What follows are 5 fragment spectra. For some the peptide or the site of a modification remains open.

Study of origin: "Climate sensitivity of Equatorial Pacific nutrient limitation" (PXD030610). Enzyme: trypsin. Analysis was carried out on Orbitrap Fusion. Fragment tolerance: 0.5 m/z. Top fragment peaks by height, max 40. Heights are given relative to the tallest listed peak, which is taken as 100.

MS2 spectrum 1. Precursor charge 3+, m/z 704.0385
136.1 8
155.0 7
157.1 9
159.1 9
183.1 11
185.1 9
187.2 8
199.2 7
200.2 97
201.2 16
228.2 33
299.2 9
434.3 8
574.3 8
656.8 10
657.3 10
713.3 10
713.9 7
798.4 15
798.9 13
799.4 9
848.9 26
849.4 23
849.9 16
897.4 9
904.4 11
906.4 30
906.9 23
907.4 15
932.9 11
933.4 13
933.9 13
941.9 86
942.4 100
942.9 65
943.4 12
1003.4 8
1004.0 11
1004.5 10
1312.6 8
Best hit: NIADTGILPDRGPN[Deamidated]QIWTK
P(correct): 50%
Also possible: NIADTGILPDRGPNQ[Deamidated]IWTK 30%
Positional isomers that this scan does not fully resolve.
Precursor neutral mass: 2109.094 Da
Ion assignments under the best match:
136.1 8 none
155.0 7 none
157.1 9 none
159.1 9 immonium W
183.1 11 none
185.1 9 none
187.2 8 none
199.2 7 none
200.2 97 a(2)+
201.2 16 none
228.2 33 b(2)+
299.2 9 b(3)+
434.3 8 y(3)+
574.3 8 none
656.8 10 y(11)++
657.3 10 none
713.3 10 y(12)++
713.9 7 none
798.4 15 none
798.9 13 y(14)++
799.4 9 none
848.9 26 y(15)++
849.4 23 none
849.9 16 none
897.4 9 none
904.4 11 none
906.4 30 y(16)++
906.9 23 none
907.4 15 none
932.9 11 y(17)-H2O++
933.4 13 none
933.9 13 none
941.9 86 none
942.4 100 y(17)++
942.9 65 none
943.4 12 none
1003.4 8 none
1004.0 11 none
1004.5 10 none
1312.6 8 y(11)+

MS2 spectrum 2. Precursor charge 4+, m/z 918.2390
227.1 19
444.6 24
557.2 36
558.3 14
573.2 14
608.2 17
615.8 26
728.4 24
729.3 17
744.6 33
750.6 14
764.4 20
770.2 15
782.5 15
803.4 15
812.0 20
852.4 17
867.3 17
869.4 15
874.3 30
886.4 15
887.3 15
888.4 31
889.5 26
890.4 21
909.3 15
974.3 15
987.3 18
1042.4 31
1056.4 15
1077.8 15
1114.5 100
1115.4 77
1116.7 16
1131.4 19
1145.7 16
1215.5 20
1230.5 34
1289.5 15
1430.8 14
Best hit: LFSENPDAISGVILEPIVGNAGFITPEPGFLEGLR selected as M+1
P(correct): 85%
Also possible: -
Precursor neutral mass: 3668.927 Da (M+1 peak)
Order taken from the database: L1-D7, S10-G11, I13-E15, P16-I24, P26-E27, P28-R35
Ion assignments:
227.1 19 none
444.6 24 y(8)++
557.2 36 none
558.3 14 none
573.2 14 b(5)-H2O+
608.2 17 y(11)++
615.8 26 b(12)++
728.4 24 none
729.3 17 none
744.6 33 none
750.6 14 none
764.4 20 none
770.2 15 none
782.5 15 none
803.4 15 b(7)+
812.0 20 none
852.4 17 none
867.3 17 none
869.4 15 none
874.3 30 b(8)+
886.4 15 none
887.3 15 none
888.4 31 y(8)+
889.5 26 none
890.4 21 none
909.3 15 none
974.3 15 none
987.3 18 b(9)+
1042.4 31 y(20)++
1056.4 15 b(10)-H2O+
1077.8 15 none
1114.5 100 y(10)+
1115.4 77 y(10)+ 13C
1116.7 16 none
1131.4 19 b(11)+
1145.7 16 none
1215.5 20 y(11)+
1230.5 34 b(12)+
1289.5 15 none
1430.8 14 b(28)-H2O++

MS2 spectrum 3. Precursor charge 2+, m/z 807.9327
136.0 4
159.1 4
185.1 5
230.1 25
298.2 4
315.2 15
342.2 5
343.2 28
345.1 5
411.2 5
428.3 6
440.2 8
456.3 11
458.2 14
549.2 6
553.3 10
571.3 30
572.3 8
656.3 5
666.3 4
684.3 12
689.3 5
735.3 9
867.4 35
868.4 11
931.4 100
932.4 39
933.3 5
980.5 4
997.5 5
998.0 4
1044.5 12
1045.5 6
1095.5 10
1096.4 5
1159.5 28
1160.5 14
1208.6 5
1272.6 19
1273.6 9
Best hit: TGAIIDIPVGQ[Deamidated]GM[Oxidation]LGR
P(correct): 95%
Also possible: -
Error: +3.8 ppm
Precursor neutral mass: 1613.851 Da
Order taken from the database: T1-G2, P8-V9, G10-Q11, G12-M13, L14-R16
Ion assignments:
136.0 4 none
159.1 4 b(2)+
185.1 5 none
230.1 25 b(3)+
298.2 4 none
315.2 15 a(4)+
342.2 5 none
343.2 28 b(4)+
345.1 5 y(3)+
411.2 5 none
428.3 6 a(5)+
440.2 8 none
456.3 11 b(5)+
458.2 14 none
549.2 6 y(5)+
553.3 10 b(6)-H2O+
571.3 30 b(6)+
572.3 8 b(6)+ 13C
656.3 5 a(7)+
666.3 4 b(7)-H2O+
684.3 12 b(7)+
689.3 5 none
735.3 9 y(7)+
867.4 35 none
868.4 11 none
931.4 100 y(9)+
932.4 39 y(9)+ 13C
933.3 5 none
980.5 4 none
997.5 5 none
998.0 4 none
1044.5 12 y(10)+
1045.5 6 y(10)+ 13C
1095.5 10 a(12)+
1096.4 5 none
1159.5 28 y(11)+
1160.5 14 y(11)+ 13C
1208.6 5 none
1272.6 19 y(12)+
1273.6 9 y(12)+ 13C

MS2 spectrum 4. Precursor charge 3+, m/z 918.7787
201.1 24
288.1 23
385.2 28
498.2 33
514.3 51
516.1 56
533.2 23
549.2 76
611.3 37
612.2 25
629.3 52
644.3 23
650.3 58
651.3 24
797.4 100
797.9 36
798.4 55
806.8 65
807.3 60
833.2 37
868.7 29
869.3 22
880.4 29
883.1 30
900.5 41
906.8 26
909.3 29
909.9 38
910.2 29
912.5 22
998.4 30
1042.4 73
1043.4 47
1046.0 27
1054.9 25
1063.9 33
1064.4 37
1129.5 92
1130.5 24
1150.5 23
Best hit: DLTADLPSSIQ[Deamidated]PGTEVSGSTFTPNYR
P(correct): 70%
Also possible: DLTADLPSSIQPGTEVSGSTFTPNYR selected as M+1 15%
The 1 Da shift has two readings: isotope or deamidation.
Precursor neutral mass: 2753.314 Da
Ion assignments under the best match:
201.1 24 a(2)+ or b(4)++
288.1 23 none
385.2 28 none
498.2 33 b(5)-H2O+
514.3 51 none
516.1 56 b(5)+
533.2 23 none
549.2 76 y(4)+
611.3 37 b(6)-H2O+
612.2 25 none
629.3 52 b(6)+
644.3 23 none
650.3 58 y(5)+
651.3 24 y(5)+ 13C
797.4 100 y(6)+
797.9 36 none
798.4 55 none
806.8 65 y(15)++
807.3 60 none
833.2 37 none
868.7 29 none
869.3 22 none
880.4 29 y(7)-H2O+
883.1 30 none
900.5 41 b(9)+
906.8 26 none
909.3 29 none
909.9 38 none
910.2 29 none
912.5 22 none
998.4 30 none
1042.4 73 y(9)+
1043.4 47 y(9)+ 13C
1046.0 27 none
1054.9 25 y(20)-H2O++ or y(20)-NH3++
1063.9 33 y(20)++
1064.4 37 none
1129.5 92 y(10)+
1130.5 24 y(10)+ 13C
1150.5 23 none

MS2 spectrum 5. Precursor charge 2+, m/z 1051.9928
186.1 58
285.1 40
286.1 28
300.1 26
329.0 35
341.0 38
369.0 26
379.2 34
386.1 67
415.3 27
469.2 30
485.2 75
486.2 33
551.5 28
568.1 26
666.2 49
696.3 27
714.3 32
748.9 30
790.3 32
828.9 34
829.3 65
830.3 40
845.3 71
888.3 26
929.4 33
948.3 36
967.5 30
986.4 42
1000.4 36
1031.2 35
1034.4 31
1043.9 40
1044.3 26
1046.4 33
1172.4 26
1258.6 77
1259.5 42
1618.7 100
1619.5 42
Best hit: VGQEAPDFSATAVYDQEFK selected as M+1
P(correct): 50%
Also possible: VGQEAPDFSATAVYDQ[Deamidated]EFK 30%; VGQ[Deamidated]EAPDFSATAVYDQEFK 10%
The 1 Da shift has two readings: isotope or deamidation.
Precursor neutral mass: 2101.971 Da (M+1 peak)
Ion assignments under the best match:
186.1 58 none
285.1 40 b(3)+
286.1 28 none
300.1 26 none
329.0 35 none
341.0 38 none
369.0 26 none
379.2 34 none
386.1 67 a(4)+
415.3 27 none
469.2 30 none
485.2 75 b(5)+
486.2 33 b(5)+ 13C
551.5 28 none
568.1 26 none
666.2 49 y(5)+
696.3 27 none
714.3 32 none
748.9 30 none
790.3 32 none
828.9 34 none
829.3 65 y(6)+
830.3 40 y(6)+ 13C
845.3 71 y(15)++
888.3 26 none
929.4 33 none
948.3 36 none
967.5 30 none
986.4 42 none
1000.4 36 none
1031.2 35 none
1034.4 31 none
1043.9 40 none
1044.3 26 none
1046.4 33 none
1172.4 26 none
1258.6 77 y(11)+
1259.5 42 y(11)+ 13C
1618.7 100 none
1619.5 42 none